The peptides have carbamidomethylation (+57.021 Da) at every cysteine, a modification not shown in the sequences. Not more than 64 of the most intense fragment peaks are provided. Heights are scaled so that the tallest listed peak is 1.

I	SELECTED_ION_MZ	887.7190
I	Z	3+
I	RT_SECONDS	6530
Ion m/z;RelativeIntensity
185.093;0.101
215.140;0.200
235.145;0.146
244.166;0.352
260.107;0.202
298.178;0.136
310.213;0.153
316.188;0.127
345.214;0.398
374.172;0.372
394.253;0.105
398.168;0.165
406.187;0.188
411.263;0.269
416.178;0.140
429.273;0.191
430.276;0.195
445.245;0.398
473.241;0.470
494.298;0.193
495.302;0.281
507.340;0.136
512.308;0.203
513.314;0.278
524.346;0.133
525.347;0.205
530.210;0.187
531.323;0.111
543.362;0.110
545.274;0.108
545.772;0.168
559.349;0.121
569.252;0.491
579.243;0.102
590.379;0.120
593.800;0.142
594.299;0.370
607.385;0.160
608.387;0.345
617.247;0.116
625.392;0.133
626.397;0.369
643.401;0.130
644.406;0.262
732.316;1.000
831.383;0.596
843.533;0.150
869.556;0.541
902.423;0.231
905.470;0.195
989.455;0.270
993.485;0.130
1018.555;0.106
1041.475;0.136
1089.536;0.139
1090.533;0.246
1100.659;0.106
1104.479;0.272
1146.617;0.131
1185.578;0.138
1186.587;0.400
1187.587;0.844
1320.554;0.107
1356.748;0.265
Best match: SSSTAYMQLSSPTSEDSAVYYCAR
Conf.: 90%
Precursor error: -0.7 ppm; Cleavages seen: 8 of 23; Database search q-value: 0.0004; Observed mass: 2660.135 Da
Labelled peaks: 406.187 (y3), 416.178 (b5-H2O), 530.210 (internal PTSED), 569.252 (y4), 579.243 (b6-H2O), 617.247 (internal PTSEDS), 732.316 (y5), 831.383 (y6), 902.423 (y7), 989.455 (y8), 1104.479 (y9), 1320.554 (y11)

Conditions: Proteins were cut into peptides with trypsin. Instrument used: Q Exactive HF. Fragmentation used: HCD.